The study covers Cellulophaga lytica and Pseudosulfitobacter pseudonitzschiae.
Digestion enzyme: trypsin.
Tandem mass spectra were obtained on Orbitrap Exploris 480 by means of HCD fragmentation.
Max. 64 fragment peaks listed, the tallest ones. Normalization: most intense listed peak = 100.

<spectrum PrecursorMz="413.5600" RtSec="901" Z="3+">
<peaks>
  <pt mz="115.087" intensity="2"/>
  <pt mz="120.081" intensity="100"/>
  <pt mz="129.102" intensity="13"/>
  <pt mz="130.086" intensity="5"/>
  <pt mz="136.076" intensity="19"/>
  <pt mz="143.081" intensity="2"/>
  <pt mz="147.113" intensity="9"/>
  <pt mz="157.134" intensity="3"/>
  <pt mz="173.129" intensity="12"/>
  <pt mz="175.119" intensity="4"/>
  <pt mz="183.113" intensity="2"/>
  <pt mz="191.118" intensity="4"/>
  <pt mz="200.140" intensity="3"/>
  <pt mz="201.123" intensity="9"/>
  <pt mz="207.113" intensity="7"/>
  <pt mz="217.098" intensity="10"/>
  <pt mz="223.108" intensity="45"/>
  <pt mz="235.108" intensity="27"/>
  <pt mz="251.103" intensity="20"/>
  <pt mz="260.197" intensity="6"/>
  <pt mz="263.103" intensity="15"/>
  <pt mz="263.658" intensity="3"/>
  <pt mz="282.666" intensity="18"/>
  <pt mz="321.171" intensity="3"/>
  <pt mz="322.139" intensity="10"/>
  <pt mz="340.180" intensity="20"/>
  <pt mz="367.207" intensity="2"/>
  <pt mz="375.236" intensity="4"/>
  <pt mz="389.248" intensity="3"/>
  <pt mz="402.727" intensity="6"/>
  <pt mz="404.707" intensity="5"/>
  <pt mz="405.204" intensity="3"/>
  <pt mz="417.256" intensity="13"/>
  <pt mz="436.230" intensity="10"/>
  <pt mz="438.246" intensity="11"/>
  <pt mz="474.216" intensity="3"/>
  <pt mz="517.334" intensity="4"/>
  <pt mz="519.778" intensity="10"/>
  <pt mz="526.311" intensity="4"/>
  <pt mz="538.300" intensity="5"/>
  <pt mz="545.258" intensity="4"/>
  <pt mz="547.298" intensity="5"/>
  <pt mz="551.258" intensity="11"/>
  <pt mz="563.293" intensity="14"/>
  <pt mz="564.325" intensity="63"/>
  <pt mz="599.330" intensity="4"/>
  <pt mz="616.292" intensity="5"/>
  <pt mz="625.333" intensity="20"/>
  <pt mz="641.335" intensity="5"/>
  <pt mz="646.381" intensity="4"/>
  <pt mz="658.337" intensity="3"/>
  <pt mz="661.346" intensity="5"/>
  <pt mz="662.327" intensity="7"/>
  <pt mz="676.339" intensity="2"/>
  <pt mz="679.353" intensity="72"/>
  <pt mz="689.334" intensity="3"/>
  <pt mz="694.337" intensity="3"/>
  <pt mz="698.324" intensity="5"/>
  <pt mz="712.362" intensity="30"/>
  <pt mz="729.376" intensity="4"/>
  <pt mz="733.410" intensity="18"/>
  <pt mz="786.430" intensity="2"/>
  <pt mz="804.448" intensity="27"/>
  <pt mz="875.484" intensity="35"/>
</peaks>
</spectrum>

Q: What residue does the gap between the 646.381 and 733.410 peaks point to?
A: The peaks are 87.029 apart, matching serine (S) with residue mass 87.032.

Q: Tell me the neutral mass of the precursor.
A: 1237.658 Da. Working: subtract the proton mass 1.00728 from the m/z, then multiply by 3.

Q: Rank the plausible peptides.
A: ISYAASEKELK [0.99]

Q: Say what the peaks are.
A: 129.102 is y1-18; 130.086 is y1-17; 136.076 is Y immonium; 147.113 is y1; 173.129 is a2; 183.113 is b2-18; 201.123 is b2; 260.197 is y2; 322.139 is internal SYA; 367.207 is y6^2; 402.727 is y7^2; 438.246 is y8^2; 474.216 is internal SEKE; 517.334 is y4; 519.778 is y9^2; 563.293 is y10^2; 646.381 is y5; 733.410 is y6; 786.430 is y7-18; 804.448 is y7; 875.484 is y8

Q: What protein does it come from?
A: Aminotransferase (Celly_0638, F0RB71, Cellulophaga lytica), residues 374 to 384.

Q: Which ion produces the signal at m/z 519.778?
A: The signal at m/z 519.778 is annotated y9^2: the last 9 residues (YAASEKELK), charge 2+.

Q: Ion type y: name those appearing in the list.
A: y1, y2, y4, y5, y6, y7, y8, y9 and y10.